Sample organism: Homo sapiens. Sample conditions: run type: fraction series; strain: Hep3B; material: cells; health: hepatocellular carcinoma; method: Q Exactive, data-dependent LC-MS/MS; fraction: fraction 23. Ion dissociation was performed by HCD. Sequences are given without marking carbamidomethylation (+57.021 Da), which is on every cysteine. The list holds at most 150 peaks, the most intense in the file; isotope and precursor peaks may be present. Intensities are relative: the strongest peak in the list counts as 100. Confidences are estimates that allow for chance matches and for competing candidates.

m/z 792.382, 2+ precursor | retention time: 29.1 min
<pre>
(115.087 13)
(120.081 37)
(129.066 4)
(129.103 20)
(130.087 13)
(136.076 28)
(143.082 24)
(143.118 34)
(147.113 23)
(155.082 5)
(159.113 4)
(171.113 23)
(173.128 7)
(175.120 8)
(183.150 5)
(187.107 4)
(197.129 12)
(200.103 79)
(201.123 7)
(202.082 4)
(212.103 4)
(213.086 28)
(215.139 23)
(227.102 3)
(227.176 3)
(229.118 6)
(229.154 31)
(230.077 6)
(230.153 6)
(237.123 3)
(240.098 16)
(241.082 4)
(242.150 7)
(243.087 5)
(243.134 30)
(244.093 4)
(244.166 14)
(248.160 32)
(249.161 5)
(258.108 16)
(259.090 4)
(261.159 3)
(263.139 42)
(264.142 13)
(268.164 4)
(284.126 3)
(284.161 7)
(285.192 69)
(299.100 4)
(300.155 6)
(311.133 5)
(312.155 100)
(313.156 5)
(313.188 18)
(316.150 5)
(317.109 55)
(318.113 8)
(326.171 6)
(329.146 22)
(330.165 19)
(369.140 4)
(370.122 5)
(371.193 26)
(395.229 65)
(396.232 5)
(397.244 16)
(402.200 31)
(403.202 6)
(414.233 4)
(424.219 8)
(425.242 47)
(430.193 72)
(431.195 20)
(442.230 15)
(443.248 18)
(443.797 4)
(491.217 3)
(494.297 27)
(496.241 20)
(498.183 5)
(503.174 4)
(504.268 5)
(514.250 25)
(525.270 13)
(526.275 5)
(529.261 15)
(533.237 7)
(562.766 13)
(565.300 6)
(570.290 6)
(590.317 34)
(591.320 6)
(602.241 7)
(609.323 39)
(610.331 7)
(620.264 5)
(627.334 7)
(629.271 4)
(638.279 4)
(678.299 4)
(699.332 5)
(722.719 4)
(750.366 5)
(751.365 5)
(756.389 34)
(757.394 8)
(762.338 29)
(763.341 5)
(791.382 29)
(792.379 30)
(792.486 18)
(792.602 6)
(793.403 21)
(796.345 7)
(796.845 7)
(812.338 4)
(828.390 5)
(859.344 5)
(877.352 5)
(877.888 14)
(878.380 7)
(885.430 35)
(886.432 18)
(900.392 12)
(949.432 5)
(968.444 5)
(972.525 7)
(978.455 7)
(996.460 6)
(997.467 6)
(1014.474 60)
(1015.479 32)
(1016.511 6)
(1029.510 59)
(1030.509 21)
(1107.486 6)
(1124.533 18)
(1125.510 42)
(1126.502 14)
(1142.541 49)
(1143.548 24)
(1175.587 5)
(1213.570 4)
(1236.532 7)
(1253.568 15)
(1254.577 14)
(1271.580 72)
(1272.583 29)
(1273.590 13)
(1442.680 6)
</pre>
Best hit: AAGLEQEEFDVFTK (high, 99%)
Mods: none
Explained intensity: 44%
Protein: BMP-2-inducible protein kinase (BMP2K, Q9NSY1)
Position in protein: 887-900
Protein's organism: Homo sapiens
Observed mass: 1582.749 Da
Marked peaks:
115.087 a(2)
120.081 F immonium
129.103 y(1)-18
130.087 y(1)-17
143.082 b(2)
147.113 y(1)
200.103 b(3)
230.153 y(2)-18
242.150 int. AGL
248.160 y(2)
249.161 y(2) M+1
285.192 a(4)
300.155 int. GLE
313.188 b(4)
371.193 int. LEQ
395.229 y(3)
396.232 y(3) M+1
414.233 a(5)
424.219 b(5)-18
442.230 b(5)
491.217 int. EFDV
494.297 y(4)
562.766 y(9)-18(2+)
570.290 b(6)
609.323 y(5)
610.331 y(5) M+1
699.332 b(7)
756.389 y(6)
757.394 y(6) M+1
792.379 precursor(2+)
885.430 y(7)
886.432 y(7) M+1
996.460 y(8)-18
997.467 y(8)-18 M+1
1014.474 y(8)
1015.479 y(8) M+1
1124.533 y(9)-18
1125.510 y(9)-17
1142.541 y(9)
1143.548 y(9) M+1
1253.568 y(10)-18
1254.577 y(10)-18 M+1
1271.580 y(10)
1272.583 y(10) M+1
1273.590 y(10) M+2